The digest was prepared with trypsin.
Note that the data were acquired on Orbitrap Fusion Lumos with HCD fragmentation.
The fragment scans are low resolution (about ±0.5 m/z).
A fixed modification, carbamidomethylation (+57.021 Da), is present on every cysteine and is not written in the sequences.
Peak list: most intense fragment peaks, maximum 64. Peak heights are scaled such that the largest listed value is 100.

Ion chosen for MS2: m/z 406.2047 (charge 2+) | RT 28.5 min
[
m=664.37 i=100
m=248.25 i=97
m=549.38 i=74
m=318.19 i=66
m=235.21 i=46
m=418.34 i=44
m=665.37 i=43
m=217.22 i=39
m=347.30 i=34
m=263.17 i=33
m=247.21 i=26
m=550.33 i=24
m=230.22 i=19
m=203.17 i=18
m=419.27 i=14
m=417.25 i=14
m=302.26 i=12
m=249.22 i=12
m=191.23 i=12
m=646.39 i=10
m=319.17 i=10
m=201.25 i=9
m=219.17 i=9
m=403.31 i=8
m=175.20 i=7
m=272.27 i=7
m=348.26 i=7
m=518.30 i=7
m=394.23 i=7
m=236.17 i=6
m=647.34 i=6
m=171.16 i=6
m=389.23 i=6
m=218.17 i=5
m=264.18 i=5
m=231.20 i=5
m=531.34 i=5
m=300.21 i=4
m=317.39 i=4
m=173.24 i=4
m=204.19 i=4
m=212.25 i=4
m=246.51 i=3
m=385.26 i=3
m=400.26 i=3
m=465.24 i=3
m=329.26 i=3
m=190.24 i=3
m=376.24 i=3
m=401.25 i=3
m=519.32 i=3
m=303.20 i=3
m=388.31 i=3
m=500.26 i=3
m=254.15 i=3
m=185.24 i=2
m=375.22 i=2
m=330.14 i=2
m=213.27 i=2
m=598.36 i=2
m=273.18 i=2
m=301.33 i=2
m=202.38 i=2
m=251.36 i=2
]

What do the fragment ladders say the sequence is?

The precursor is at m/z 406.2047, its charge is 2+, and its neutral mass is 810.395 Da.

Series: y; read from: C-terminus; start: water plus a proton (19.018):
y2 248.25: +229.23 = possibly D + N, or K/Q + T (order not shown)
y3 347.30: +99.05 = V
y4 418.34: +71.04 = A
y5 549.38: +131.04 = M
y6 664.37: +114.99 = D
Gap between the last y ion and the whole peptide (MH+): 147.03 = F

Here is the b series, read from the N-terminus and starting from a proton (1.007):
b2 263.17: +262.16 = possibly D + F, or D + M(+15.99), or M + M, or V + Y (order not shown)
b3 394.23: +131.06 = M
b4 465.24: +71.01 = A
Last b -> MH+ - H2O (whole peptide): 328.15 = an open gap

These singly charged ions give only part of the sequence: FDMAV<229.23>.

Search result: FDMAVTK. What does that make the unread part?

Gap 229.23 -> TK (229.143)
Calculated mass 810.395 Da; observed 810.395 Da.

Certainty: very high, 99%
Identified fragments: 230.22 [y2-H2O] | 235.21 [a2] | 248.25 [y2] | 263.17 [b2] | 329.26 [y3-H2O] | 347.30 [y3] | 376.24 [b3-H2O] | 394.23 [b3] | 418.34 [y4] | 419.27 [y4 isotope] | 465.24 [b4] | 531.34 [y5-H2O] | 549.38 [y5] | 550.33 [y5 isotope] | 646.39 [y6-H2O] | 664.37 [y6]